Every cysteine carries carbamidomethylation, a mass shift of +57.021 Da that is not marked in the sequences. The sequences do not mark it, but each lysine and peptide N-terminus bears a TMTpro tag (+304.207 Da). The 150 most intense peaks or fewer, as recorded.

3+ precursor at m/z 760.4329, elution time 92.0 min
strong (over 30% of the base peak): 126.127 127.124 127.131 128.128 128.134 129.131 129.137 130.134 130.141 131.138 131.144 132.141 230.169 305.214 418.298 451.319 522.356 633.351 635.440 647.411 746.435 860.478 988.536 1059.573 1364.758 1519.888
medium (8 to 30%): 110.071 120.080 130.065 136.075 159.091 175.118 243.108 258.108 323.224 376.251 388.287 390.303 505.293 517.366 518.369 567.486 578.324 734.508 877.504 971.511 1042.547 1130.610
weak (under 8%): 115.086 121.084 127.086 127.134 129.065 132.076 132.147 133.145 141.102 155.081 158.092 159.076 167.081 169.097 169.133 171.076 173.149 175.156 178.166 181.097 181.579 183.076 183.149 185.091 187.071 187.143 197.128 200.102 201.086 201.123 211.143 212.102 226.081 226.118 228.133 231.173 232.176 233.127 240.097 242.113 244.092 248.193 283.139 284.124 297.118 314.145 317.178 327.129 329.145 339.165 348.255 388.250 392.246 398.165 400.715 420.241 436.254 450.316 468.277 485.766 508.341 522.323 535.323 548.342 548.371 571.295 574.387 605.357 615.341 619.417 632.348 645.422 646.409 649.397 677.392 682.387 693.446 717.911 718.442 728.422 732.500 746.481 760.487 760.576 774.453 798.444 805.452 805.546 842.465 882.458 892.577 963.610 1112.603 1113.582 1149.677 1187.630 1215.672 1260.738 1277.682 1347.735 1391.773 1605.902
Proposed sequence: AEQINQAAGEASAVLAK
Confidence: near certain, 99%
Other possibilities: none
Modified residues: only the fixed ones
Precursor mass error: -0.4 ppm
Matched intensity: 74%
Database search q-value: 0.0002
Measured neutral mass: 2278.277 Da
What each peak is:
126.127	reporter
127.124	reporter
127.131	reporter
127.134	reporter
128.128	reporter
128.134	reporter
129.065	int(AG)
129.131	reporter
129.137	reporter
130.134	reporter
130.141	reporter
131.138	reporter
131.144	reporter
132.141	reporter
132.147	reporter
133.145	reporter
159.076	int(AS)
183.076	int(EA-H2O)
187.071	int(GE)
200.102	int(QA)
201.086	int(EA)
228.133	int(IN)
240.097	int(EQ-H2O)
243.108	int(NQ)
258.108	int(EQ)
305.214	cleaved tag
314.145	int(NQA)
329.145	int(AAGE)
348.255	a1
376.251	b1
451.319	y1
505.293	b2
522.356	y2
605.357	a3
615.341	b3-H2O
633.351	b3
635.440	y3
718.442	a4
728.422	b4-H2O
734.508	y4
746.435	b4
805.546	y5
842.465	b5-H2O
860.478	b5
892.577	y6
963.610	y7
971.511	b6-NH3
988.536	b6
1042.547	b7-NH3
1059.573	b7
1112.603	b8-H2O
1113.582	b8-NH3
1130.610	b8
1149.677	y9
1187.630	b9

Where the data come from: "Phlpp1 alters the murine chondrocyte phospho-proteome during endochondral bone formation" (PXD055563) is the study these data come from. The sample was sourced from Mus musculus. Sample details: material: chondrocytes; extract: total protein (unenriched); fraction: 03. The protein sample was treated with trypsin for digestion. Acquired on Orbitrap Fusion Lumos.